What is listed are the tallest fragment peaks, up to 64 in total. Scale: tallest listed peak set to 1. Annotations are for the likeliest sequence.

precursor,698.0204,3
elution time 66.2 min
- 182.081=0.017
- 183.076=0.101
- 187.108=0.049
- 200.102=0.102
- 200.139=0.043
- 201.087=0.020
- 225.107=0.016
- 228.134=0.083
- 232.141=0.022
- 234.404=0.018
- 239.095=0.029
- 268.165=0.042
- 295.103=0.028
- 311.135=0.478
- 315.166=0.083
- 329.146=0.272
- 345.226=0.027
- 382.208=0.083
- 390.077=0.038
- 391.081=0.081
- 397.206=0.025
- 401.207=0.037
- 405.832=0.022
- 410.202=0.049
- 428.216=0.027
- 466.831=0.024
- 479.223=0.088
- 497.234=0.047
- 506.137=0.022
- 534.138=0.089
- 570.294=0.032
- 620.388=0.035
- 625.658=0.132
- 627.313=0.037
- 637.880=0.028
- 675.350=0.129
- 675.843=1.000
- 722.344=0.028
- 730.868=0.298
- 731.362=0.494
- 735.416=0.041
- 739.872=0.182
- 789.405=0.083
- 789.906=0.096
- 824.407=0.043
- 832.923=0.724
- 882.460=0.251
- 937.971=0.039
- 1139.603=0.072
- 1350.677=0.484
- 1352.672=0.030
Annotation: {"183.076": "b2-H2O", "187.108": "internal VS", "200.102": "internal AQ", "200.139": "internal QV-CO", "201.087": "b2", "228.134": "internal QV", "232.141": "y2", "311.135": "b3-H2O", "315.166": "internal QVS", "329.146": "b3", "345.226": "y3", "410.202": "b4-H2O", "428.216": "b4", "497.234": "b5-H2O", "570.294": "y9²⁺", "620.388": "y5", "627.313": "y10²⁺", "675.843": "y11²⁺", "730.868": "y12-H2O²⁺", "731.362": "y12-NH3²⁺", "735.416": "y6", "739.872": "y12²⁺", "789.405": "y13²⁺", "789.906": "y13²⁺ M+1", "824.407": "y14-NH3²⁺", "832.923": "y14²⁺", "882.460": "y15²⁺", "937.971": "y16-NH3²⁺", "1350.677": "y11"}
Best hit: EAQVSVQPNFQQ[+0.9840]DKFLGR, probability 50%; alternatively EAQVSVQPNFQ[+0.9840]QDKFLGR, probability 45%
Localization is not certain.
Protein match: Prostaglandin-H2 D-isomerase (PTGDS, P41222)
Location: 25-42
Precursor neutral mass: 2091.039 Da

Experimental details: Sample species: Homo sapiens. Sample conditions: material: cerebrospinal fluid microvesicles. Acquired with HCD fragmentation.